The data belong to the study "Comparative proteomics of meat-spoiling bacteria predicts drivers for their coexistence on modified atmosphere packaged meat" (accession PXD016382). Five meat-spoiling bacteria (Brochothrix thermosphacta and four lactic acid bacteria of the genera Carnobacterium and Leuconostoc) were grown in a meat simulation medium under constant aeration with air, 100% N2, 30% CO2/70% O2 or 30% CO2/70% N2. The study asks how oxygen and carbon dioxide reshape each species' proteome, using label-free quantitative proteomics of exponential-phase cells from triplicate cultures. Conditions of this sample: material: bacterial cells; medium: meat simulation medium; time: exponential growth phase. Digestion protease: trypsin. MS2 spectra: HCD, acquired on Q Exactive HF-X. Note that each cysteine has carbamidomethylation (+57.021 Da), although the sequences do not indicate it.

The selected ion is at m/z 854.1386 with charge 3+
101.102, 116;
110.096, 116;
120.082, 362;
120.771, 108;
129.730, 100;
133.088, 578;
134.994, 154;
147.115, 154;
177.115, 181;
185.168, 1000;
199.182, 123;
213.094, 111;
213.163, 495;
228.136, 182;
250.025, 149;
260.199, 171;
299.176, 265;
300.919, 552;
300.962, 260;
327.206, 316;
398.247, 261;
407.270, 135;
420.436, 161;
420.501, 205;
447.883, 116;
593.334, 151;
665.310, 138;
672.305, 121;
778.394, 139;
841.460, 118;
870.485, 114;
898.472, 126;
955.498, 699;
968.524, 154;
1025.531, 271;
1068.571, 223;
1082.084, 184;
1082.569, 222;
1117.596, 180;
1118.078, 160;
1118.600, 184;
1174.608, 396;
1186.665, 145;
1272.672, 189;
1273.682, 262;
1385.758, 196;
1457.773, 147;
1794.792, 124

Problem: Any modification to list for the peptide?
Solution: No, none to report.

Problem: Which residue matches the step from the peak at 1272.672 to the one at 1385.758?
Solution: The peaks are 113.086 apart, matching leucine or isoleucine (L/I) with residue mass 113.084.

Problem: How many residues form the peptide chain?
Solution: Peptide length = 24 residues.

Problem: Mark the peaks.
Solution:
147.115	y1 +K
260.199	y2 +I
407.270	y3 +F
593.334	y5 +GE
841.460	y7 +FT
898.472	y8 +G
955.498	y9 +G
1068.571	y10 +L
1272.672	y12 +GF
1385.758	y13 +L
968.524	y18(2+)
1025.531	y19(2+) +N
1082.084	y20(2+) +L
1117.596	y21(2+) +A
1174.608	y22(2+) +N
213.163	b2 +VL
327.206	b3 +N
398.247	b4 +A
185.168	a2
228.136	LN internal
299.176	LNA internal
120.082	F immonium
1273.682	y12 isotope

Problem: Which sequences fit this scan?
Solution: VLNALNVENHALGFLGGFTGEFIK [0.99]

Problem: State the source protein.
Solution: Tagatose-6-phosphate kinase (pfkB, A0A1D2KNP4, Brochothrix thermosphacta), residues 45 to 68; number of other genes with the same peptide: 1.

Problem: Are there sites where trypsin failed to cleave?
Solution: None were missed.

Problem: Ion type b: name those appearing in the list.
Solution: b2, b3 and b4.